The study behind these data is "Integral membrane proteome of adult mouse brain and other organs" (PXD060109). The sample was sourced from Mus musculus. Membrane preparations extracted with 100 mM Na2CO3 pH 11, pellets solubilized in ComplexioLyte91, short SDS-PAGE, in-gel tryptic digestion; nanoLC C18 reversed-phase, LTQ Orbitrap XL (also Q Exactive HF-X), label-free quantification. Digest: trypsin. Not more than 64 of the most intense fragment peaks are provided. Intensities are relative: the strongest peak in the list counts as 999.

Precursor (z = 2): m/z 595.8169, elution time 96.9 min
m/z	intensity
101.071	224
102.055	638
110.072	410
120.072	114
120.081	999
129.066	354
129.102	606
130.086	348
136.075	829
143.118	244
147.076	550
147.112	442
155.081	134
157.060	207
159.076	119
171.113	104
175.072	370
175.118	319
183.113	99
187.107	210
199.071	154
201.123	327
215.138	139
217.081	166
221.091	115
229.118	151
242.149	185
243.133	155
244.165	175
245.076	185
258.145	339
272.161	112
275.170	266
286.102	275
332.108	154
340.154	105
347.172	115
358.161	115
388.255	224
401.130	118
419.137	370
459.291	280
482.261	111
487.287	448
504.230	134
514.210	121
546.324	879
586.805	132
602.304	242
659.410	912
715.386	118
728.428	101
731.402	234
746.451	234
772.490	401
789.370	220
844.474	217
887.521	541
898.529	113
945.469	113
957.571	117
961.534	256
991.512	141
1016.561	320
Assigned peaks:
- 147.112: y1 +K
- 275.170: y2 +Q
- 388.255: y3 +L
- 459.291: y4 +A
- 546.324: y5 +S
- 659.410: y6 +L
- 772.490: y7 +L
- 887.521: y8 +D
- 1016.561: y9 +E
- 175.072: b2 +SS
- 419.137: b4 +ED
- 129.102: y1-H2O
- 130.086: y1-NH3
- 258.145: y2-NH3
- 157.060: b2-H2O
- 286.102: b3-H2O
- 401.130: b4-H2O
- 514.210: b5-H2O
- 147.076: a2
- 586.805: precursor-H2O^2
- 159.076: int SA
- 183.113: int LS-H2O
- 199.071: int SE-H2O
- 201.123: int LS
- 217.081: int SE
- 229.118: int DL
- 242.149: int LQ
- 245.076: int ED
- 272.161: int LSA
- 332.108: int SED
- 358.161: int EDL
- 101.071: imm. Q
- 102.055: imm. E
Best hit: SSEDLLSALQK
Probability correct: 99%
Calculated mass: 1189.6190 Da | Precursor mass error: +0.2 ppm | Measured neutral mass: 1189.619 Da | Order taken from the database: none
Likely also present: VHQYFNVGLIQPGSVK (3+), giving y5 487.287, y7 728.428, b6 789.370, y9 898.529